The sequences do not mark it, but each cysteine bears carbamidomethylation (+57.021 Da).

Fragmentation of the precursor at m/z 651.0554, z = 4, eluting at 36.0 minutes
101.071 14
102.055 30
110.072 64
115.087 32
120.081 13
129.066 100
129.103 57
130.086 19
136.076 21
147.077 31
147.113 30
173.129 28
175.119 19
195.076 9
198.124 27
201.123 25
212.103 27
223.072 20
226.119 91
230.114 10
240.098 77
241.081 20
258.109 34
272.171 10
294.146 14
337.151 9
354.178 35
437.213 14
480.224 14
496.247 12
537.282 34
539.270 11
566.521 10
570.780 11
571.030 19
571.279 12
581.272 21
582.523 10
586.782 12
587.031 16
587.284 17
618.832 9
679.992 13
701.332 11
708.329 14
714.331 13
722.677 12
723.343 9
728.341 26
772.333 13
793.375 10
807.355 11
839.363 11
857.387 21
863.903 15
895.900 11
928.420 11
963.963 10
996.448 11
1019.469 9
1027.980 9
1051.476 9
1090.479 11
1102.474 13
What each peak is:
Q immonium: 101.07
a1: 102.06
H immonium: 110.07
y1-H2O: 129.10
y1-NH3: 130.09
y1: 147.11
a2: 230.11
b2-H2O: 240.10
b2-NH3: 241.08
b2: 258.11
y2: 294.15
b3-H2O: 337.15
int(QPQ): 354.18
int(IADH): 437.21
y4: 496.25
y21⁴⁺: 586.78
y21⁴⁺+i: 587.03
y21⁴⁺+2i: 587.28
y6-CH4SO: 708.33
y6: 772.33
b7-H2O: 793.38
y15²⁺: 839.36
y16-CH4SO²⁺: 863.90
y16²⁺: 895.90
y19-NH3²⁺: 1051.48
y10-CH4SO: 1090.48
Sequences that fit:
#1 EQPQQTVIADHSLSASHM[Oxidation]ETTM[Oxidation]K (90%)
Mods: oxidation on M18 and oxidation on M22
Elemental formula: C106H173N31O41S2
Calculated monoisotopic mass: 2600.1847 Da
Error: +3.0 ppm
Intensity explained: 43%
Bonds covered: 7 of 22
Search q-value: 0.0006
Protein: THO complex subunit 5 (THOC5, Q13769)
Organism: Homo sapiens
Neutral mass: 2600.192 Da
Stretches of unproven order: E1-Q2, P3-V7, A9-H17, M18-E19

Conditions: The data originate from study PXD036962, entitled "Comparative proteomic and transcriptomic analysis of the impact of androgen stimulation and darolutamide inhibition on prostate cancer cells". The sample analysed here came from Homo sapiens. Conditions of this sample: strain: VCaP; material: prostate cancer cell line. Digestion protease: trypsin. Spectra were recorded on Q Exactive Plus using HCD fragmentation.